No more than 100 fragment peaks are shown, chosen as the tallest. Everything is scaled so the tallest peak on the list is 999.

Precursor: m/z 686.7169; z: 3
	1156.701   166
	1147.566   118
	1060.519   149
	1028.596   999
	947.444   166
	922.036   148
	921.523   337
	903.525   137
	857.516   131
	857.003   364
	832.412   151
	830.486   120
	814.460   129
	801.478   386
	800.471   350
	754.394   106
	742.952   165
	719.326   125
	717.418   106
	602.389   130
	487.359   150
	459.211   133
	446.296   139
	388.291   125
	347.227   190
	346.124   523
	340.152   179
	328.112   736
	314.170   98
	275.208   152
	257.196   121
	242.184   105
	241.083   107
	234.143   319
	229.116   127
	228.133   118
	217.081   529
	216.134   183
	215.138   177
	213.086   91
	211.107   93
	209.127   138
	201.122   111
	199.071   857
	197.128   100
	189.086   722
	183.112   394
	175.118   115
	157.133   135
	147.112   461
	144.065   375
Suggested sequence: DTEIDLSKKPTLDDVLKK
Est. probability: 0.99
Molecular formula: C90H156N22O32; Mass error: +1.6 ppm; Bonds covered: 13 of 17; Protein match: Very-long-chain enoyl-CoA reductase (TSC13, Q99190); Location: 14-31; Residues whose order the peaks leave open: D1-T2, L6-K8, P10-T11
What each peak is: 1028.60 [y9], 199.07 [b2-H2O], 328.11 [b3-H2O], 189.09 [a2], 217.08 [b2], 346.12 [b3], 147.11 [y1], 183.11 [internal LS-H2O], 857.00 [y15++], 800.47 [y14++], 921.52 [y16++], 216.13 [internal SK], 215.14 [internal TL], 1156.70 [y10], 742.95 [y13++], 275.21 [y2], 487.36 [y4], 459.21 [b4], 602.39 [y5], 229.12 [internal ID], 388.29 [y3], 257.20 [y2-H2O], 830.49 [y7], 201.12 [internal LS], 717.42 [y6], 242.18 [internal LK], 197.13 [internal TL-H2O]

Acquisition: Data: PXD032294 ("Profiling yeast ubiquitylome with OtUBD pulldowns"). Species of origin: Saccharomyces cerevisiae. Experimental condition: material: whole cell lysate, affinity pulldown eluate; medium: YPD; time: mid-exponential phase. Proteolysis: trypsin. These spectra were measured on Q Exactive.